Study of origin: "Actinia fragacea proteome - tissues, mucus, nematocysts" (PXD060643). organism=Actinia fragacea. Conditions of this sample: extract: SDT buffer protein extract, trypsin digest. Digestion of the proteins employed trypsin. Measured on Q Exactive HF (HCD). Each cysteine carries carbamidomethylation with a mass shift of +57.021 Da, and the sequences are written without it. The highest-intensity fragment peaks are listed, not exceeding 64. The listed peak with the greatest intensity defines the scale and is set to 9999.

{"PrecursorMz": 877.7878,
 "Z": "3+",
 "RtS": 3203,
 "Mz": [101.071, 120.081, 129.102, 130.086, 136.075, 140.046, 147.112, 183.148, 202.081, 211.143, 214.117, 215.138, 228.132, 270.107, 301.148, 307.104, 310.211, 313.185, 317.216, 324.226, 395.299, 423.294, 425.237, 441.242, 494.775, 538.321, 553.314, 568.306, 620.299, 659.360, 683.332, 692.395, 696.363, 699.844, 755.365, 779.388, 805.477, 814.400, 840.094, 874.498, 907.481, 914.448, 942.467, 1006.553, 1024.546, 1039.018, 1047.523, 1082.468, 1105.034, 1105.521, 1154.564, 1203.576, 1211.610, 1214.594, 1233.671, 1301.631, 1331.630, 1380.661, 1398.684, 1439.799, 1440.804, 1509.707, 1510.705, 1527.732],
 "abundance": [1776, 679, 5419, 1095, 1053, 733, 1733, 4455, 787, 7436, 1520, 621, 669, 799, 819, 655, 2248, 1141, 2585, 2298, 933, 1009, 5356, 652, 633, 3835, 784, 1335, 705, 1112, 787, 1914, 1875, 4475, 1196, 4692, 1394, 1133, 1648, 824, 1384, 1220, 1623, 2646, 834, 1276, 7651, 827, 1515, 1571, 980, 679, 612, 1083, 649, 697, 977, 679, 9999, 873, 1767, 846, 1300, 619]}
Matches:
  IPIVDPGISNVQPSGSYKPYSDGLK - 95%
Theoretical neutral mass: 2630.3592 Da
Error: -6.7 ppm
Matched intensity: 81%
Bonds covered: 15 of 24
Source protein: Lysosomal alpha-glucosidase-like (LOC116308764, A0A6P8J4W8)
Protein positions: 400-424
Peptide ends: one end was not made by the enzyme
Annotation: 147.11 is y1, 317.22 is y3, 779.39 is y7, 907.48 is y8, 1214.59 is y11, 1301.63 is y12, 1398.68 is y13, 699.84 is y13++, 1047.52 is y20++, 1105.03 is y21++, 1154.56 is y22++, 840.09 is y24+++, 211.14 is b2, 324.23 is b3, 423.29 is b4, 538.32 is b5, 692.40 is b7, 805.48 is b8, 1006.55 is b10, 1233.67 is b12, 129.10 is y1-H2O, 130.09 is y1-NH3, 1380.66 is y13-H2O, 1509.71 is y14-NH3, 755.37 is y14-NH3++, 1039.02 is y20-NH3++, 874.50 is b9-H2O, 183.15 is a2, 395.30 is a4, 202.08 is int SN, 214.12 is int NV, 228.13 is int VQ, 270.11 is int DPG, 301.15 is int SNV, 310.21 is int PIV, 425.24 is int PIVD, 568.31 is int PGISNV, 620.30 is int PSGSYK, 101.07 is immonium Q, 136.08 is immonium Y, 1510.71 is y14-NH3 M+1